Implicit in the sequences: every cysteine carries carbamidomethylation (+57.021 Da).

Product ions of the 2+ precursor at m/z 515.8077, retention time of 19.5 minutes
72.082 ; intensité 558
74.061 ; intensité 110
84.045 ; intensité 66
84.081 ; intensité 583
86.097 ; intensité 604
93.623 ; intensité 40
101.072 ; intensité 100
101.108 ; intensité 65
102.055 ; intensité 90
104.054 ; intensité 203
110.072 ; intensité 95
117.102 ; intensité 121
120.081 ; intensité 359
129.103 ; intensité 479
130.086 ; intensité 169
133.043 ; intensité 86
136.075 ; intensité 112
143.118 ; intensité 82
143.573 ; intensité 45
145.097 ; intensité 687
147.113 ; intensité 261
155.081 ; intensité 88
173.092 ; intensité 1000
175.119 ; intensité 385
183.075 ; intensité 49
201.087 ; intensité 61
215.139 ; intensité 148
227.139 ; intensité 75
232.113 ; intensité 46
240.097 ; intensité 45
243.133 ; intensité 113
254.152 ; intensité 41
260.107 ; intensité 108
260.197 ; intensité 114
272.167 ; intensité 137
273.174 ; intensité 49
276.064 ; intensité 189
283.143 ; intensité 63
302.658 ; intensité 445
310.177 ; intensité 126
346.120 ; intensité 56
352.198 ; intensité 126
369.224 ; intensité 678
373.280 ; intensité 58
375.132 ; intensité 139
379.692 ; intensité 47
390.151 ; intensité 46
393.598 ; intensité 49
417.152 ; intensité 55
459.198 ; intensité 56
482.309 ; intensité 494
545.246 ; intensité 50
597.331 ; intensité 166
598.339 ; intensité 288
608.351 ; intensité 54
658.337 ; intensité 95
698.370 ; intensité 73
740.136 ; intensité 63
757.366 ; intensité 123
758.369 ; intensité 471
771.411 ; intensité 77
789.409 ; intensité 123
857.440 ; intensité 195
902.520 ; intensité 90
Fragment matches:
mz,ion
84.081,immonium K-NH3
86.097,immonium L/I
101.108,a1
129.103,y1-H2O
130.086,y1-NH3
133.043,immonium C(cam)
147.113,y1
260.197,y2
373.280,y3
545.246,b5
658.337,b6
771.411,b7
902.520,y8
Top candidate: KACNALLLK, 0.90
PTMs: only the fixed ones; Precursor error: +0.3 ppm; Bonds covered: 5 of 8; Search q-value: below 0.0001; Observed mass: 1029.601 Da
Looks chimeric with: TAVCDIPPR, 2+, precursor 514.76. Ions: b2 173.092, y1 175.119, y3 369.224, y4 482.309, y5 597.331, y6 757.366

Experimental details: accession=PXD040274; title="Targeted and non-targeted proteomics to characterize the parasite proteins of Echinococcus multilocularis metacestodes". Taxon: Echinococcus multilocularis. Sample details: material: metacestode vesicle tissue; method: nanoLC C18, Q Exactive, data-dependent label-free. The peptides result from digestion with trypsin. Precursors were fragmented using HCD.